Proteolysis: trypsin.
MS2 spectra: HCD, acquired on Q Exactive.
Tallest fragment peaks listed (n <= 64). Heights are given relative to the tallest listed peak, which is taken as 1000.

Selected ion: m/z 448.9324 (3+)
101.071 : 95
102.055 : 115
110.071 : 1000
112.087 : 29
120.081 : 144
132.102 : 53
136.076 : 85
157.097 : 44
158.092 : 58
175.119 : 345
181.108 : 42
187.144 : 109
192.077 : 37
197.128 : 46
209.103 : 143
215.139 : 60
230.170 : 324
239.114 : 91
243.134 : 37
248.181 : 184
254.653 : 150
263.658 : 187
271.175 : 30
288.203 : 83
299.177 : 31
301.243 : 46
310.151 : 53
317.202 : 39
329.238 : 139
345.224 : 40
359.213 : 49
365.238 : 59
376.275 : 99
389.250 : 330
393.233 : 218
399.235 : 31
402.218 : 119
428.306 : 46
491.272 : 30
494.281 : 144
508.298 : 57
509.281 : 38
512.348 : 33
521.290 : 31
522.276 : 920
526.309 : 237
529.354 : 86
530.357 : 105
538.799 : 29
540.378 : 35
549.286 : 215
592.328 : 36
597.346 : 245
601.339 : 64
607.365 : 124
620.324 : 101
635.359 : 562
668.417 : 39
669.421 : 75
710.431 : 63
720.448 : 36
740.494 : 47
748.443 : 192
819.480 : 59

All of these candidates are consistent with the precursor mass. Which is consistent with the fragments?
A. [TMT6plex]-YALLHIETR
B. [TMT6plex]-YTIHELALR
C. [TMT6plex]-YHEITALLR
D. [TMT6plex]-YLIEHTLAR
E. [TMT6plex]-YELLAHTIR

E, peptide [TMT6plex]-YELLAHTIR.

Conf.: 99%
Identified fragments:
102.055  Imm-E
110.071  Imm-H
112.087  Imm-R-NH3
136.076  Imm-Y
158.092  y1-NH3
175.119  y1
181.108  internal AH-CO
187.144  internal TI-CO
197.128  internal TI-H2O
209.103  internal AH
215.139  internal TI
230.170  whole tag
239.114  internal HT
243.134  internal EL
254.653  y4-H2O++
263.658  y4++
271.175  y2-NH3
288.203  y2
299.177  y5++
310.151  internal AHT
365.238  a1
389.250  y3
393.233  b1
494.281  a2
508.298  y4-H2O
509.281  y4-NH3
522.276  b2
526.309  y4
597.346  y5
607.365  a3
635.359  b3
710.431  y6
720.448  a4
748.443  b4
819.480  b5